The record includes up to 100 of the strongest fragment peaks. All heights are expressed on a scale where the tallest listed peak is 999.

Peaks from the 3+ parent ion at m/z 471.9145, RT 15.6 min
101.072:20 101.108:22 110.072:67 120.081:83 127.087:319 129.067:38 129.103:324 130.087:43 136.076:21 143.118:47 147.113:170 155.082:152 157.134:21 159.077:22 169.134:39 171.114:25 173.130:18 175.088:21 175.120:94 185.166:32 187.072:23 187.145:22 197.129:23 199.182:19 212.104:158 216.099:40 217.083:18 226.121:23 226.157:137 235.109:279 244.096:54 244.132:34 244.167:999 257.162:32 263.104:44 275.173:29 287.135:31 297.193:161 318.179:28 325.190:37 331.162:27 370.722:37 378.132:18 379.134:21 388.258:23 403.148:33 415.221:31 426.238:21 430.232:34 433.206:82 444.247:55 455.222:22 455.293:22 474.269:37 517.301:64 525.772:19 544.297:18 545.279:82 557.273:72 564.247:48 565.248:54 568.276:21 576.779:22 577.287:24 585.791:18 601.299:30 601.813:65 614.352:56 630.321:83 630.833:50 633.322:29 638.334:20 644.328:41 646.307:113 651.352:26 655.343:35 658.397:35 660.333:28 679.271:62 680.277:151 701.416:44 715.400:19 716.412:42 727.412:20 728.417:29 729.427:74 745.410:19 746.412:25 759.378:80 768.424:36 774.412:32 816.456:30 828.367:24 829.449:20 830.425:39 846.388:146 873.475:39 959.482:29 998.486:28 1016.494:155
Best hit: GPGLSDKITDADPK
Match probability: 99%
Alternative assignments: none
Mods: none; Precursor mass error: +4.9 ppm; Protein: 2,3-bisphosphoglycerate-independent phosphoglycerate mutase (apgM, Q6LXB3); Location: 149-162; Protein's organism: Methanococcus maripaludis; Precursor neutral mass: 1412.722 Da; Order not fixed by the main ion series: G1-P2, S5-D6, T9-D10, A11-D12
Ion assignments:
101.108 immonium K
127.087 a2
129.103 y1-H2O
130.087 y1-NH3
147.113 y1
155.082 b2
212.104 b3
226.157 y2-H2O
244.167 y2
297.193 a4
325.190 b4
331.162 int. SDK
403.148 int. TDAD
426.238 b9-H2O++
430.232 y4
444.247 y8++
545.279 y10++
576.779 b12-H2O++
585.791 b12++
601.813 y11++
646.307 y6
655.343 b7
768.424 b8

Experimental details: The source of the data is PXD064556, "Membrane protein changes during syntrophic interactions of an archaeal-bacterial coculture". Species listed for the study: Nitratidesulfovibrio vulgaris str. Hildenborough and Methanococcus maripaludis S2. The sample: material: whole cells; medium: CCMA medium, anaerobic, 37 °C; time: stationary phase. Enzymatic digestion was performed using trypsin. The spectra come from Orbitrap Exploris 480, and fragmentation was by HCD.